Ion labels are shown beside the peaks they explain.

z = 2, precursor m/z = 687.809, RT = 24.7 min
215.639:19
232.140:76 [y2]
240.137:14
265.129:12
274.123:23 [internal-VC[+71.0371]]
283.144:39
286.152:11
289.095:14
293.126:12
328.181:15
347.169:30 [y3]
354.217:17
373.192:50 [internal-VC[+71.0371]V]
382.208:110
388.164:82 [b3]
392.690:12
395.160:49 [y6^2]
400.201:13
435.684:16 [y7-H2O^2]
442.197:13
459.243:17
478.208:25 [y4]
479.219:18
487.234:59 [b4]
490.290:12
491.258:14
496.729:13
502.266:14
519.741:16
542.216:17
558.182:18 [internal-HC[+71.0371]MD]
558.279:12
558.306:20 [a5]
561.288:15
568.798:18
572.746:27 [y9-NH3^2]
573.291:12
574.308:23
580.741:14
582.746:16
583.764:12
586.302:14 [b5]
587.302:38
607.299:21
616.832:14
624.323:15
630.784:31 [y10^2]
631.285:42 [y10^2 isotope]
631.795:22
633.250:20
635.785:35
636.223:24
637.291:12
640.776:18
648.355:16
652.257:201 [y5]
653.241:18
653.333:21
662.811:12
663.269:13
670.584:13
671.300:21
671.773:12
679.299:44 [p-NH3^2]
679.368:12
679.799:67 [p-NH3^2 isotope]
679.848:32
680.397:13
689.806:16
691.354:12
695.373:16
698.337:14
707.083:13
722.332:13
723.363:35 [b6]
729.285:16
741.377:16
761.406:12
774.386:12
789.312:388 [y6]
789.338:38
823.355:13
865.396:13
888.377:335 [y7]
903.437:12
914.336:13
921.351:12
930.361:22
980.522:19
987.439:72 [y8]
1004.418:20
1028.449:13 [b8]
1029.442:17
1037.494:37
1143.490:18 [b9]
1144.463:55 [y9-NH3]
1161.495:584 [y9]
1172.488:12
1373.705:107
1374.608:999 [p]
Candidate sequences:
* NVC[+71.0371]VVHC[+71.0371]MDGR, very high
Mods: propionamide on C3 and propionamide on C7
Share of listed intensity explained: 70%
Bond coverage: 9 of 10
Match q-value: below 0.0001
Source protein: Cyclin-G-associated kinase (GAK, O14976)
Position in protein: 502-512
Precursor neutral mass: 1373.603 Da
Residues whose order the peaks leave open: G10-R11

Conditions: Taxonomy: Homo sapiens. The sample: material: cerebral cortex; clinical group: chronic traumatic encephalopathy; extract: sarkosyl-insoluble fraction. Digestion protease: trypsin. Acquisition instrument: timsTOF Pro.